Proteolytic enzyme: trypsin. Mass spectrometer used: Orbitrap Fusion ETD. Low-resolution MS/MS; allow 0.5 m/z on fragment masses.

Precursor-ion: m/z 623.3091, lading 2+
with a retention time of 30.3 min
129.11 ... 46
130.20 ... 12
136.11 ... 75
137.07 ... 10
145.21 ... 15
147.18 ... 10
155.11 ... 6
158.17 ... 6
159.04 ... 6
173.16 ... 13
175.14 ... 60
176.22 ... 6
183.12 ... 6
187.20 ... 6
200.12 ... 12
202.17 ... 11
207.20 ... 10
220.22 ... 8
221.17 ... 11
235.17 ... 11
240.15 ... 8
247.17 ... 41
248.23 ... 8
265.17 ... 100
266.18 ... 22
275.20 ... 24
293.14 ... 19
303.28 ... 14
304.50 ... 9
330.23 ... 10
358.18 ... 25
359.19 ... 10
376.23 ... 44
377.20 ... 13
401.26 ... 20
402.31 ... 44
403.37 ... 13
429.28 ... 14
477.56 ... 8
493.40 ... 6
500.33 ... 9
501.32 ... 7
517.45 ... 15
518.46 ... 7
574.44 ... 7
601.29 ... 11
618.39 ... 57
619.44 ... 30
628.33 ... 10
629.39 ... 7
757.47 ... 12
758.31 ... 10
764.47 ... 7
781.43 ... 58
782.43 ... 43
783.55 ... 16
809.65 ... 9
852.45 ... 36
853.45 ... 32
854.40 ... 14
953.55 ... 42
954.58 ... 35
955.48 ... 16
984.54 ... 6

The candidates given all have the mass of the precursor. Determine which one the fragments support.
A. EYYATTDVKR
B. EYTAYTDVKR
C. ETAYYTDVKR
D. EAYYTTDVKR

The answer is B. How many b and y ions does each candidate match? 9 for A, 11 for B, 7 for C and 6 for D.

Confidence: 0.99
Fragment assignments: y1 (175.14), y2 (303.28), y3 (402.31), y4 (517.45), y5 (618.39), y6 (781.43), y7 (852.45), y8 (953.55), y8(2+) (477.56), b2 (293.14), b5 (628.33), y1-NH3 (158.17), y4-NH3 (500.33), y6-NH3 (764.47), b2-H2O (275.20), b3-H2O (376.23), a2 (265.17), imm. Y (136.11), b3-H2O iso1 (377.20), y3 iso1 (403.37), y4 iso1 (518.46), y5 iso1 (619.44)